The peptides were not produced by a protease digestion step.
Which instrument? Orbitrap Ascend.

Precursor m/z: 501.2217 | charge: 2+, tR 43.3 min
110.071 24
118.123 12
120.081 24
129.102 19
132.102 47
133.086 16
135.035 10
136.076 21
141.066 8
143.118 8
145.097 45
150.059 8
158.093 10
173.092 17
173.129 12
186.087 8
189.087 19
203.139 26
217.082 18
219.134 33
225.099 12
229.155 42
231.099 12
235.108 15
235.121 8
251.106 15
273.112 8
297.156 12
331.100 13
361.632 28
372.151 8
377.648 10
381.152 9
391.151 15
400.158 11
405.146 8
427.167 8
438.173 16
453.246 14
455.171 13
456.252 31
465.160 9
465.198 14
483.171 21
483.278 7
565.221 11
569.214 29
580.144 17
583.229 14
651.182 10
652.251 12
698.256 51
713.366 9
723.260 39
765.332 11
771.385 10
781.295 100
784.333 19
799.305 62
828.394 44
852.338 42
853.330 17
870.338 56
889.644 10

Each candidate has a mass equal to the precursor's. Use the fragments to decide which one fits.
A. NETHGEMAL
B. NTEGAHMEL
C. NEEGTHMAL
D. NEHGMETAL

Answer: D
b and y ions matched in the spectrum: 5 for A, 2 for B, 5 for C and 9 for D.

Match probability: 99%
Fragment annotation: 132.10 y1 | 203.14 y2 | 381.15 b3 | 438.17 b4 | 569.21 b5 | 698.26 b6 | 799.31 b7 | 400.16 b7^2 | 870.34 b8 | 781.30 b7-H2O | 391.15 b7-H2O^2 | 852.34 b8-H2O | 455.17 int. EHGM | 110.07 immonium H